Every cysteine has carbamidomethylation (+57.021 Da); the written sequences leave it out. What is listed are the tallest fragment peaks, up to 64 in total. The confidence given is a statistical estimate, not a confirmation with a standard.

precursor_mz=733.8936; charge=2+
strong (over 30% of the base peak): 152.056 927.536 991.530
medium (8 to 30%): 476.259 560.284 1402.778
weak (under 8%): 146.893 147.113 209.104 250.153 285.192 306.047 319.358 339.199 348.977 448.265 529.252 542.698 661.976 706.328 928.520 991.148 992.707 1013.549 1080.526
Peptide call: APVAHPPYINM(ox)IK (fairly high, 90%)
Modifications: oxidation on M11
Elemental formula: C68H107N17O17S
Calculated monoisotopic mass: 1465.7752 Da
Precursor error: -1.7 ppm
Share of listed intensity explained: 44%
Bonds covered: 3 of 12
Protein's organism: Caenorhabditis elegans
Measured neutral mass: 1465.773 Da
Order not shown by the fragments: A1-A4, P6-I12
Explained peaks: y8+ at 991.530; y8-CH4SO+ at 927.536; b5+ at 476.259; a5+ at 448.265; b9-H2O+ at 928.520; b3-H2O+ at 250.153; y1+ at 147.113; b4+ at 339.199

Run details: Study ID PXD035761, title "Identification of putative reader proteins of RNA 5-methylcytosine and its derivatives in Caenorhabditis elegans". Biological source: Caenorhabditis elegans. Conditions of this sample: material: whole worm lysate, RNA bait pulldown; time: gravid adult; medium: NGM plates with E. coli HB101. Digestion was done with trypsin. Note that the instrument was Q Exactive. Fragments with a clear isotope pattern were recalculated as singly charged ions.